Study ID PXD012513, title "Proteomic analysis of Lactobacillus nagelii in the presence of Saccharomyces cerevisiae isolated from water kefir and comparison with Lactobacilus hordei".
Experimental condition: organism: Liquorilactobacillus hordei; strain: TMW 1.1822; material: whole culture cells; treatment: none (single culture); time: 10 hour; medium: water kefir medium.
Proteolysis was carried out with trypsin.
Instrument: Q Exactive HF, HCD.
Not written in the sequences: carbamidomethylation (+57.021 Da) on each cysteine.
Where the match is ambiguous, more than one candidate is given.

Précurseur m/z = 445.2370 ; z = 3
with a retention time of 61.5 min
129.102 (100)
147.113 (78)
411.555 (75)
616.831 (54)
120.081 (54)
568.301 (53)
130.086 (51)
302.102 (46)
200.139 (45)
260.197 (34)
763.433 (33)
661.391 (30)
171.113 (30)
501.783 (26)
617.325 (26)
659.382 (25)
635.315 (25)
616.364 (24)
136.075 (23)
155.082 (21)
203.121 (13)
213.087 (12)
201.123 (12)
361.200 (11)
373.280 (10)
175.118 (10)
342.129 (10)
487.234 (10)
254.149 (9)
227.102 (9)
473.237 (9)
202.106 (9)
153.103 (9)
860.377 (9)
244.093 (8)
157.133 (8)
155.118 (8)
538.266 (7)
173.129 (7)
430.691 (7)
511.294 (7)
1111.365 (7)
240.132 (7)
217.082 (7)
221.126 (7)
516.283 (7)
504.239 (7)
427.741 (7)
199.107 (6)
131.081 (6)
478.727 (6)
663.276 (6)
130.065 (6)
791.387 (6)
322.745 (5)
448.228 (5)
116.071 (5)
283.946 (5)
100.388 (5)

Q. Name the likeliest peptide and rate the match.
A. TPDEKFNEILK [99%]

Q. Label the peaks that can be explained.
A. 129.102 y1-H2O+; 147.113 y1+; 411.555 y10+++; 616.831 y10++; 120.081 Imm-F; 568.301 y9++; 130.086 y1-NH3+; 260.197 y2+; 763.433 y6+; 171.113 a2+; 501.783 y8-H2O++; 616.364 y5+; 373.280 y3+; 342.129 int PDE; 199.107 b2+